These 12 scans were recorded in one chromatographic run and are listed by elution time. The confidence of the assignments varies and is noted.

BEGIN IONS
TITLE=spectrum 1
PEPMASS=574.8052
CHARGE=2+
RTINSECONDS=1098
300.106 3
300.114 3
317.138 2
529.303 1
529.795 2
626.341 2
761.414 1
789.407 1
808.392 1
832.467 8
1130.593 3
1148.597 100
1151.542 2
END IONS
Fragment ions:
300.114 b2-NH3
317.138 b2
626.341 b5
761.414 a6
789.407 b6
832.467 y7
1148.597 precursor
Putative peptide: C[Carbamidomethyl]RPLVYGQR
Probability: 0.90
Monoisotopic mass: 1147.5920 Da; Matched intensity: 91%

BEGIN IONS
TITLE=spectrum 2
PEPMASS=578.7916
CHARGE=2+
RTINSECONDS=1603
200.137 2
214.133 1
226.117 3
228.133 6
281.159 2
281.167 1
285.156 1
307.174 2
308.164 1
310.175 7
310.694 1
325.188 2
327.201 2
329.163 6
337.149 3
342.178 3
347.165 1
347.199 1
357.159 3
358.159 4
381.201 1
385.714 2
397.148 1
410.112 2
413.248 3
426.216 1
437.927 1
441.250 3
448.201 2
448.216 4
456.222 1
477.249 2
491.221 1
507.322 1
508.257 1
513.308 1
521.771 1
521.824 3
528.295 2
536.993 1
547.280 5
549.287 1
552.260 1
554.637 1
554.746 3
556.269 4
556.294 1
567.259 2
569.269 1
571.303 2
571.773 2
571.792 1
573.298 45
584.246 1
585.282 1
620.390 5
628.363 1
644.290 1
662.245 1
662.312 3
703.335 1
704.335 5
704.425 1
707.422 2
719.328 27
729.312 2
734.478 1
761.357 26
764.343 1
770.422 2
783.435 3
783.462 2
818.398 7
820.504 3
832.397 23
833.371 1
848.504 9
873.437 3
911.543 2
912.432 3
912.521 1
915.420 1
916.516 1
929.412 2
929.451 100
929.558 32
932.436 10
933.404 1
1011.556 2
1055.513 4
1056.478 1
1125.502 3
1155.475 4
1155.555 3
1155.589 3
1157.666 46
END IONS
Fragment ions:
200.137 a2
226.117 internal-PAG
228.133 b2
307.174 b3-H2O
308.164 b3-NH3
325.188 b3
347.199 y3
357.159 internal-PAGM
456.222 y9-H2O++
521.771 y10++
556.269 y5-NH3
567.259 b6-NH3
573.298 y5
704.335 y6
761.357 y7
832.397 y8
912.432 y9-NH3
929.451 y9
Putative peptide: NLPAGMPEATR
Probability: 0.99
Monoisotopic mass: 1155.5706 Da; Matched intensity: 45%

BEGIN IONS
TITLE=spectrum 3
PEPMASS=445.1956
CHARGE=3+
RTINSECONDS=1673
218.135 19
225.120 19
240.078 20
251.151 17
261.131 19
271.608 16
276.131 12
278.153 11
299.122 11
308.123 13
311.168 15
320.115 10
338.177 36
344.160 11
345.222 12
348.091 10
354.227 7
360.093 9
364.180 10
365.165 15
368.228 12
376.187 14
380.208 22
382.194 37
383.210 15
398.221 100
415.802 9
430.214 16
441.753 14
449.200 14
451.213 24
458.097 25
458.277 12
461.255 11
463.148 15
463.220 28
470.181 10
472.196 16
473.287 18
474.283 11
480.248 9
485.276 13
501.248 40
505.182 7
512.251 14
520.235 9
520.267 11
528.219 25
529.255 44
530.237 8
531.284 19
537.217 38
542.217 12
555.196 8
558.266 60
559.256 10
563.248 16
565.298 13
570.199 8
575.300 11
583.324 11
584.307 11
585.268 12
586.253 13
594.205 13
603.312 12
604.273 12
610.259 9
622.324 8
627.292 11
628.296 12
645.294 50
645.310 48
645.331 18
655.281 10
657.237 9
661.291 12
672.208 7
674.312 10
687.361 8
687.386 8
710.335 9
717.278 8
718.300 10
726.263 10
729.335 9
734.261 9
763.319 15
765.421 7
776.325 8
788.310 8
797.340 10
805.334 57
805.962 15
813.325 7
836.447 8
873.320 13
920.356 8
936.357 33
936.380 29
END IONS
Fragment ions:
308.123 internal-SGY
338.177 y2
380.208 b3-H2O
382.194 internal-LHM
398.221 b3
501.248 y3
528.219 y8-H2O++
529.255 b4
537.217 y8++
558.266 y4
627.292 y5-H2O
645.294 y5
776.325 b6
788.310 y6-NH3
805.334 y6
936.380 y7
Putative peptide: FLHMC[Carbamidomethyl]SGYYR
Probability: 0.90
Monoisotopic mass: 1332.5743 Da; Matched intensity: 35%

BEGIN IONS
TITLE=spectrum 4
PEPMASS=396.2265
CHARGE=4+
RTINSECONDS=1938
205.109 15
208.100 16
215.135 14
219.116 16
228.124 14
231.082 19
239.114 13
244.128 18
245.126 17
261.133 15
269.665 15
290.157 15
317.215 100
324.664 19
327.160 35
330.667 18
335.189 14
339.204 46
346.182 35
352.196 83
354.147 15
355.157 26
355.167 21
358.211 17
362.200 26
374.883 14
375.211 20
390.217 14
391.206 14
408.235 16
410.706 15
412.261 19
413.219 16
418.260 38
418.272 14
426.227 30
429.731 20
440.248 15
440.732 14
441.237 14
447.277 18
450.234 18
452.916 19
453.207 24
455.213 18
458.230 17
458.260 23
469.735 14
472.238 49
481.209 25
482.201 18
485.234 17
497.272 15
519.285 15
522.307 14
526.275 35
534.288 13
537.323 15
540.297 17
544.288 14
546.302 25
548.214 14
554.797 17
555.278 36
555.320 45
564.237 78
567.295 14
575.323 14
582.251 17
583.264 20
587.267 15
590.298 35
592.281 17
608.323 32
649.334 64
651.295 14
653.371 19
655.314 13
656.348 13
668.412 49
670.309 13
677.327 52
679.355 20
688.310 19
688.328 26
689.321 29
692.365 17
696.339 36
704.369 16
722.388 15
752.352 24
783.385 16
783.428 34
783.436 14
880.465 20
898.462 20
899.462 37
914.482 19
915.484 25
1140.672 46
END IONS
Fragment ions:
317.215 y3
418.272 y4
440.732 y8-H2O++
441.237 y8-H2O++ 13C
497.272 y9-H2O++
537.323 y5-H2O
555.320 y5
668.412 y6
783.436 y7
880.465 y8-H2O
898.462 y8
914.482 b8
Putative peptide: ILTDKIDDLHTLGK
Probability: 0.90
Monoisotopic mass: 1580.8774 Da; Matched intensity: 14%

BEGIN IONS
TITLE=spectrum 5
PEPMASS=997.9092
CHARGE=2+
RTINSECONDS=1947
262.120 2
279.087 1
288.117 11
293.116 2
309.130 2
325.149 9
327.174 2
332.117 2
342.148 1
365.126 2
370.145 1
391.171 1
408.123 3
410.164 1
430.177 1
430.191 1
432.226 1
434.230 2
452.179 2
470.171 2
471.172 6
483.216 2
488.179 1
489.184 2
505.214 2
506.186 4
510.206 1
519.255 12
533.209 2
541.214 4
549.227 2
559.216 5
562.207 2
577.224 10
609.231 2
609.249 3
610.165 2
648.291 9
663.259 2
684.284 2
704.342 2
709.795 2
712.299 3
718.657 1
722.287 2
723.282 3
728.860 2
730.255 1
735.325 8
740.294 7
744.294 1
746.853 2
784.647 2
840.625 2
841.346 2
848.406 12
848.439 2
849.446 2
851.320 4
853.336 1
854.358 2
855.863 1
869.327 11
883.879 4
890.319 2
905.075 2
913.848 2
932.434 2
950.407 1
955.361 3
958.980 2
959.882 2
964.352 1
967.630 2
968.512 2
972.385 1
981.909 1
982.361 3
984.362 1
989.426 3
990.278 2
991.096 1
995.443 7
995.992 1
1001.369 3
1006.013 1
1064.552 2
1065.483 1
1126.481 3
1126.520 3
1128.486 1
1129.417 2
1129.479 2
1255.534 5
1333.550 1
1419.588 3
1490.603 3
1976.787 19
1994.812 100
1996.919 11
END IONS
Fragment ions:
288.117 b3
408.123 internal-EMM[Oxidation]
432.226 y3
488.179 b5-H2O
506.186 b5
519.255 y4
549.227 a6
559.216 b6-H2O
577.224 b6
648.291 y5
709.795 y11++
712.299 a7
722.287 b7-H2O
735.325 y6
740.294 b7
848.406 y7
851.320 b8-H2O
854.358 y14++
869.327 b8
982.361 b9-H2O
995.443 y8
1126.481 y9
1255.534 y10
1994.812 precursor
Putative peptide: ETGMSAYEMM[Oxidation]LSESQER
Probability: 0.99
Monoisotopic mass: 1993.8067 Da; Matched intensity: 56%

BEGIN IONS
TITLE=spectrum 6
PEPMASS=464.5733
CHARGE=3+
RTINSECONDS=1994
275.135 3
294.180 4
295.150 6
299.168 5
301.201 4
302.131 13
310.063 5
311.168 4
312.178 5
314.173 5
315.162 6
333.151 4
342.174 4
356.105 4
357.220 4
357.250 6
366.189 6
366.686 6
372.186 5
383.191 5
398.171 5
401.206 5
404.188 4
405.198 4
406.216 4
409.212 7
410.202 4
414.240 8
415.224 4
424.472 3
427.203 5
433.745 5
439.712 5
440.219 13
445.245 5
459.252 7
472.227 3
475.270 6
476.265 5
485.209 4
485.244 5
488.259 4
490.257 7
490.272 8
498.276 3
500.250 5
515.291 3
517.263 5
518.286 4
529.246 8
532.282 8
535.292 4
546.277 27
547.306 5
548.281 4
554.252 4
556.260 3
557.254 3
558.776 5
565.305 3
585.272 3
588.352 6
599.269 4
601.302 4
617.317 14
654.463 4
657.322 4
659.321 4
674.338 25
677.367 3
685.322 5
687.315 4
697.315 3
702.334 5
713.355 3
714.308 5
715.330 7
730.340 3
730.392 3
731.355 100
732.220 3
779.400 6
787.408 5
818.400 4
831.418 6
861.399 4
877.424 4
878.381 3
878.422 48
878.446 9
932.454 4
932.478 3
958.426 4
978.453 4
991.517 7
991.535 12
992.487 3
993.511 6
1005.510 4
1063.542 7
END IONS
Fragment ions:
295.150 y2-NH3
312.178 y2
314.173 internal-EAL
366.189 y7++
383.191 b4-H2O
401.206 b4
439.712 y8++
459.252 y3
529.246 y4-NH3
546.277 y4
617.317 y5
657.322 y6-NH3
674.338 y6
713.355 y7-H2O
731.355 y7
861.399 y8-NH3
878.422 y8
991.517 y9
Putative peptide: VTEALFGGASFHR
Probability: 0.99
Monoisotopic mass: 1390.6993 Da; Matched intensity: 41%

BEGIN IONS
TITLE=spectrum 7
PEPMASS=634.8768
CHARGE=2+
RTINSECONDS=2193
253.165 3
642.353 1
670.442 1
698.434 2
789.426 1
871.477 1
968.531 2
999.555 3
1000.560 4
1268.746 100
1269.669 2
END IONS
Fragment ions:
253.165 b2-NH3
642.353 y6
670.442 a6
698.434 b6
789.426 y7
999.555 y9
1268.746 precursor
Putative peptide: LRPLFAPLGER
Probability: 0.90
Monoisotopic mass: 1267.7401 Da; Matched intensity: 93%

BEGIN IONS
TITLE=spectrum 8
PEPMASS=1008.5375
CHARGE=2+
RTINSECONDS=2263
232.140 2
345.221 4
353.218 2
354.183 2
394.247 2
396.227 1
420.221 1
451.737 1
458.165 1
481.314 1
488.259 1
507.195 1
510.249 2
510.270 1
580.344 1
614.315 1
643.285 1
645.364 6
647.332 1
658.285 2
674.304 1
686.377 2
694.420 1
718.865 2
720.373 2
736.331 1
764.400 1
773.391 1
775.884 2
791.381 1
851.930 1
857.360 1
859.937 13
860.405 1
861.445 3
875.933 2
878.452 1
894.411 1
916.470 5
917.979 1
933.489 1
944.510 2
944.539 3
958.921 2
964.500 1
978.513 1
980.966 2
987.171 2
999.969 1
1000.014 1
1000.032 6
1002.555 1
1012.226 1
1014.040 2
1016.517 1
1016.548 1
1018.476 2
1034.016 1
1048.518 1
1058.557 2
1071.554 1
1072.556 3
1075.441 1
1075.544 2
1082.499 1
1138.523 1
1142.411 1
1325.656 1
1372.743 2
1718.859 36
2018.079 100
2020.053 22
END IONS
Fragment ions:
232.140 y2
345.221 y3
580.344 b6
718.865 y13++
773.391 y7
775.884 y14++
859.937 y16++
916.470 y17++
944.539 b9
964.500 y18-NH3++
1000.032 precursor-NH3++
1072.556 y10
1372.743 b13
1718.859 y16
Putative peptide: AIIPANINHGELEPMAIGR
Probability: 0.99
Monoisotopic mass: 2015.0622 Da; Matched intensity: 28%

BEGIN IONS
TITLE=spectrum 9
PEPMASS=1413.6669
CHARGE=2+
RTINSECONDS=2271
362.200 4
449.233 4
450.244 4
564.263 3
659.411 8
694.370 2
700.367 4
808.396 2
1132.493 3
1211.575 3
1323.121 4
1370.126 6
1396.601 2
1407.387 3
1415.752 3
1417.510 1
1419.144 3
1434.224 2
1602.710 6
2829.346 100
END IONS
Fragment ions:
362.200 y4
449.233 y5
564.263 y6
808.396 y8
1132.493 b10
1211.575 y23++
Putative peptide: AVAYDRDPEDPIATGQATFMLDSSAGK
Probability: 0.60

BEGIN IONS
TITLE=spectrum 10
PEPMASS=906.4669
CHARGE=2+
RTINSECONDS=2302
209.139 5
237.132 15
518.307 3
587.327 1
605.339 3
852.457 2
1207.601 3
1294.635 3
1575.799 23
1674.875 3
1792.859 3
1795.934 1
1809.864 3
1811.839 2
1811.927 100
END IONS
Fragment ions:
209.139 a2
237.132 b2
518.307 b5
587.327 b6-H2O
605.339 b6
852.457 y7
1207.601 y10
1294.635 y11
1575.799 y14
1674.875 y15
1811.927 precursor
Putative peptide: HVPALSPEEYLSNISR
Probability: 0.90
Monoisotopic mass: 1810.9214 Da; Matched intensity: 95%

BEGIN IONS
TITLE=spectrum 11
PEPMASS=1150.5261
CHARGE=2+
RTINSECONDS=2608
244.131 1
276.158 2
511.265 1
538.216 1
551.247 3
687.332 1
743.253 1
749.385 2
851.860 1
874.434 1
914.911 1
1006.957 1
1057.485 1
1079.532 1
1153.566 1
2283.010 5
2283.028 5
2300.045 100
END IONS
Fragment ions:
276.158 y2
551.247 y5
749.385 b7
914.911 y15++
1006.957 y17++
2300.045 precursor
Putative peptide: TSVLANYWMHNGFLDMSGEK
Probability: 0.90
Monoisotopic mass: 2299.0402 Da; Matched intensity: 83%

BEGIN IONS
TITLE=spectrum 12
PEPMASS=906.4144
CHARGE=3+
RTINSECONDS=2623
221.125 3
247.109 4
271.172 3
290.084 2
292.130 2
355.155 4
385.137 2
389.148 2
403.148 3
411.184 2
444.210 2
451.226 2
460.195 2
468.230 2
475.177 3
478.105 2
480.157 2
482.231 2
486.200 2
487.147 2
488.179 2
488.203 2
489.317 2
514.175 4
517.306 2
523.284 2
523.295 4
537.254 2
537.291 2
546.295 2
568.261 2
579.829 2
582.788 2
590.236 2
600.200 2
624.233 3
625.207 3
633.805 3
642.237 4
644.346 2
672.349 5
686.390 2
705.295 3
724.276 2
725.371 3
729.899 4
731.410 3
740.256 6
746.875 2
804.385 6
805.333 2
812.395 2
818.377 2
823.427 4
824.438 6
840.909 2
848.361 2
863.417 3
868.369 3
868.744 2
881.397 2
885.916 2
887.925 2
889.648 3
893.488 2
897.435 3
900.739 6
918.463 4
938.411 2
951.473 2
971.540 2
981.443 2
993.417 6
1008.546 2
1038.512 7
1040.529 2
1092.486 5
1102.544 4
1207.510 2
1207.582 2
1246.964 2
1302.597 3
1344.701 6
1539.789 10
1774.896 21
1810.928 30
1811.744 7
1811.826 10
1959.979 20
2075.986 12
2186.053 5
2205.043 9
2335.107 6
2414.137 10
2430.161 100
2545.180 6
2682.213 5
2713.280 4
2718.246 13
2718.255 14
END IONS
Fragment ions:
271.172 y2-NH3
385.137 b4
444.210 internal-NETV
488.179 internal-DWEG
514.175 b5
523.284 y9++
579.829 y10++
624.233 b6-H2O
625.207 b6-NH3
642.237 b6
644.346 y11++
731.410 y6
823.427 y15++
900.739 precursor-NH3+++
1038.512 y18++
1102.544 y19++
1344.701 y12
1774.896 y16
2075.986 y18
2186.053 y19-H2O
2430.161 y21
2545.180 y22
Putative peptide: DGDPEQDWEGMIGELKADNETVIR
Probability: 0.99
Monoisotopic mass: 2716.2286 Da; Matched intensity: 39%

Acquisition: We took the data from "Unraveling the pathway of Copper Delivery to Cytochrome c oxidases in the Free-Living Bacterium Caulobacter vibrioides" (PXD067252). Organism: Caulobacter vibrioides NA1000. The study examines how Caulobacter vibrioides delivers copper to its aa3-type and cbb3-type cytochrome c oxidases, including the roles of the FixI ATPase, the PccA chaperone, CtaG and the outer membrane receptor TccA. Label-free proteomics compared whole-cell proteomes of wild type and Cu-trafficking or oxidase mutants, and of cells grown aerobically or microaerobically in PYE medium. Sample details: strain: NA1000; material: whole cells. Peptides were produced with trypsin as the protease. MS instrument: timsTOF Pro.